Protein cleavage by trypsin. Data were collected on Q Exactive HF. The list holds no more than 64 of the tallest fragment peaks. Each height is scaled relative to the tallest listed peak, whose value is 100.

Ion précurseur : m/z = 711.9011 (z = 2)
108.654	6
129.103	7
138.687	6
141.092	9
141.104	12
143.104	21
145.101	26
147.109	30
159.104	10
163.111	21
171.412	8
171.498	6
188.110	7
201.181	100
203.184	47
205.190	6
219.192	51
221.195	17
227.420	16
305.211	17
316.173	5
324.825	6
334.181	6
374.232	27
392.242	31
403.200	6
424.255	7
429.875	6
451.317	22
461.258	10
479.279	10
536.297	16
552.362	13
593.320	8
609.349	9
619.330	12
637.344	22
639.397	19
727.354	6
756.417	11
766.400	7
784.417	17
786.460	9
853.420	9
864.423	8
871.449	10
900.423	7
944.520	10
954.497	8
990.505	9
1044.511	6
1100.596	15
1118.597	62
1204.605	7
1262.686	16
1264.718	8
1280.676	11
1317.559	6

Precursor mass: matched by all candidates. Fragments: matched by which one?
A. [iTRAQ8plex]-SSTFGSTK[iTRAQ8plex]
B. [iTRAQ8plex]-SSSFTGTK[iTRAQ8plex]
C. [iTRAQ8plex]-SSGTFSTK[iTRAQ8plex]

The answer is [iTRAQ8plex]-SSGTFSTK[iTRAQ8plex], option C.

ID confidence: 0.99
Fragment annotation: intact tag at 305.211 | b1 at 392.242 | y1 at 451.317 | b2-H2O at 461.258 | b2 at 479.279 | b3 at 536.297 | y2 at 552.362 | a4 at 609.349 | b4-H2O at 619.330 | b4 at 637.344 | y3 at 639.397 | a5 at 756.417 | b5-H2O at 766.400 | b5 at 784.417 | y4 at 786.460 | b6-H2O at 853.420 | b6 at 871.449 | y6 at 944.520 | b7-H2O at 954.497